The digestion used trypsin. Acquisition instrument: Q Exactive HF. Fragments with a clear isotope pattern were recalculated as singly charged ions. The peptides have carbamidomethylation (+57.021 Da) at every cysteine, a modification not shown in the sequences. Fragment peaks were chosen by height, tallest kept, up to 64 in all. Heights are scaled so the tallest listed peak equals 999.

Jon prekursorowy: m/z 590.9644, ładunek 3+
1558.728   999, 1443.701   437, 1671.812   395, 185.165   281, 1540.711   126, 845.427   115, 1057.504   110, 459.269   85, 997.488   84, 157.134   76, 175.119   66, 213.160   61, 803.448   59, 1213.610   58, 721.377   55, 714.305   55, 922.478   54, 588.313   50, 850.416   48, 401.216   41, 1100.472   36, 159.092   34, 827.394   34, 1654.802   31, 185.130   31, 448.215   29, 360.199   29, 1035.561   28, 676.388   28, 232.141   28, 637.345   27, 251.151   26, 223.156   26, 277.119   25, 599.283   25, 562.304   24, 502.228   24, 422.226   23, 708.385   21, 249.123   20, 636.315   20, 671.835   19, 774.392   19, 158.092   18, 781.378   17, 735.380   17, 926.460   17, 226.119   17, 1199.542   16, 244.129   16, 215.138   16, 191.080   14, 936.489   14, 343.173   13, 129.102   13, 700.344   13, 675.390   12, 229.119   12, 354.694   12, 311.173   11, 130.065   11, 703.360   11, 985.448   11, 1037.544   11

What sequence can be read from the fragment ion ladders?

From precursor m/z 590.9644 and charge 3+, the neutral mass comes to 1769.871 Da.

y ladder (C-terminus first), start = water + proton (19.018):
y1 175.119: +156.101 = R
y2 232.141: +57.022 = G
y3 360.199: +128.058 = Q
y4 459.269: +99.070 = V
y5 588.313: +129.044 = E
y6 774.392: +186.079 = W
y7 845.427: +71.035 = A
y9 1057.504: +212.077 = a gap that fits D + P (order open)
y10 1213.610: +156.106 = R
y12 1443.701: +230.091 = a gap that fits E + T, or M + V (order open)
y13 1558.728: +115.027 = D
y14 1671.812: +113.084 = L/I
Beyond the last y ion, up to the whole peptide (MH+): 99.07 = V

b series (read from the N-terminus; start 1.007, a proton):
b2 213.160: +212.153 = a gap that fits L/I + V (order open)
b 926.460: +713.300 = an unread stretch
b 997.488: +71.028 = A

So far the sequence reads VLD[230.091 Da]R[212.077 Da]AWEVQGR, with masses in place of the unread parts. I and L are not distinguished.

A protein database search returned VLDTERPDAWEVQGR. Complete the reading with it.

TE accounts for the 230.091 gap (calc. 230.090).
PD accounts for the 212.077 gap (calc. 212.080).
The peptide's calculated mass is 1769.870 Da.

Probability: 99%
Explained peaks: y1 +R at 175.119, y2 +G at 232.141, y3 +Q at 360.199, y4 +V at 459.269, y5 +E at 588.313, y6 +W at 774.392, y7 +A at 845.427, y9 +PD at 1057.504, y10 +R at 1213.610, y11^2 +E at 671.835, y12 +T at 1443.701, y13 +D at 1558.728, y14 +L at 1671.812, b2 +VL at 213.160, b8 at 926.460, b9 +A at 997.488, y1-NH3 at 158.092, y3-NH3 at 343.173, y13-H2O at 1540.711, a2 at 185.165, int LD at 229.119, int DTER at 502.228, W immonium at 159.092